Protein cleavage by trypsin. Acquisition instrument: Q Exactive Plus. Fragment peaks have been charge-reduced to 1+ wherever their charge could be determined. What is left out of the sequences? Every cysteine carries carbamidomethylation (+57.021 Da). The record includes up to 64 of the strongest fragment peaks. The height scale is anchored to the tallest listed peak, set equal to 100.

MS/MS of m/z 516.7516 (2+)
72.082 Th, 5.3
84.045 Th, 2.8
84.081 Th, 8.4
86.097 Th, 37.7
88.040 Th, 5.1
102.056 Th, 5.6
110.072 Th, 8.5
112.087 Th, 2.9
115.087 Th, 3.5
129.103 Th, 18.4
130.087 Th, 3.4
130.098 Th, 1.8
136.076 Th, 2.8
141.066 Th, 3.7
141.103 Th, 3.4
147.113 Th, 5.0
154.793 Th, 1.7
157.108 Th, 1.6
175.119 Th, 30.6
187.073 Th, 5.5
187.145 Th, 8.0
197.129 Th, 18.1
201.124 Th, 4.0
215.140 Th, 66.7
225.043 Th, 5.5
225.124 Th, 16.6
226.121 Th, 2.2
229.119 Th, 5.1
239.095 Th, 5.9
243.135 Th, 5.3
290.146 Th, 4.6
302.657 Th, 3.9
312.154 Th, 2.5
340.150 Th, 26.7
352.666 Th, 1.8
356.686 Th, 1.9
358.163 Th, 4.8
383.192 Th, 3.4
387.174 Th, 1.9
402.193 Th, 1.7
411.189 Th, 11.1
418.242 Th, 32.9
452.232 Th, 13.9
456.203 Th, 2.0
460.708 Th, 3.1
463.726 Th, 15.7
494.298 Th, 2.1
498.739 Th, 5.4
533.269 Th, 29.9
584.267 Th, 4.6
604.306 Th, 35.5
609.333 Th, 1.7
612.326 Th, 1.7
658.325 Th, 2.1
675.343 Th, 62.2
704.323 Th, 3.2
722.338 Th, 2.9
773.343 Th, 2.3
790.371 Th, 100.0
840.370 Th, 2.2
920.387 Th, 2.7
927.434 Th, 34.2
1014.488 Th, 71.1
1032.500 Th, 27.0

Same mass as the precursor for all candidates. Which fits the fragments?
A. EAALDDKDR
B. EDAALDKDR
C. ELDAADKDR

C, which is ELDAADKDR. Matches among the b and y ions: 5 for A, 5 for B and 11 for C.

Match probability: 0.99
Annotated peaks: [(175.12, "y1"), (290.15, "y2"), (418.24, "y3"), (533.27, "y4"), (604.31, "y5"), (302.66, "y5++"), (675.34, "y6"), (790.37, "y7"), (452.23, "y8++"), (243.14, "b2"), (358.16, "b3"), (157.11, "y1-H2O"), (773.34, "y7-NH3"), (387.17, "y7-NH3++"), (225.12, "b2-H2O"), (340.15, "b3-H2O"), (411.19, "b4-H2O"), (840.37, "b8-H2O"), (102.06, "a1"), (215.14, "a2"), (1032.50, "parent"), (187.07, "int. DA"), (201.12, "int. LD-CO"), (229.12, "int. LD"), (84.05, "imm. E-H2O"), (84.08, "imm. K-NH3"), (86.10, "imm. L/I"), (88.04, "imm. D"), (112.09, "imm. R-NH3")]